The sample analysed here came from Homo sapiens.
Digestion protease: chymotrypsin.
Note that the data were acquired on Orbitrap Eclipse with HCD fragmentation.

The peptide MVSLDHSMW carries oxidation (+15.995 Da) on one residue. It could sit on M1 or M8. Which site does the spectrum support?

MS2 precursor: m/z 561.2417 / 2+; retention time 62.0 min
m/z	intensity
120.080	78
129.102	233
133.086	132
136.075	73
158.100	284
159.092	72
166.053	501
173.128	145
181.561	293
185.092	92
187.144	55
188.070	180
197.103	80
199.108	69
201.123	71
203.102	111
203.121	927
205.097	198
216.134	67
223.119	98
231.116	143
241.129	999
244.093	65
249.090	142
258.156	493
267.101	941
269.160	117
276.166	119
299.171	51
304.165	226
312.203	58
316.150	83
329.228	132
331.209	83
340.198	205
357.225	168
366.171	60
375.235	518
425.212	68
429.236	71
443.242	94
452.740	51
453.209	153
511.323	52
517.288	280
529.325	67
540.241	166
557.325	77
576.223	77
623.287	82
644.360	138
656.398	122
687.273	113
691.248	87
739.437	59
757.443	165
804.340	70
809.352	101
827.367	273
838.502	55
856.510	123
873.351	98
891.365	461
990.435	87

Compatible with b2 at 231.116, y5 at 691.248 and y7 at 891.365: M8. Not compatible: M1. Modification site M8, peptide MVSLDHSM(ox)W.

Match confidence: very high
Interpreted peaks: 205.097 is y1 | 576.223 is y4 | 691.248 is y5 | 804.340 is y6 | 891.365 is y7 | 990.435 is y8 | 231.116 is b2 | 827.367 is y7-CH4SO | 873.351 is y7-H2O | 203.121 is a2 | 159.092 is Imm-W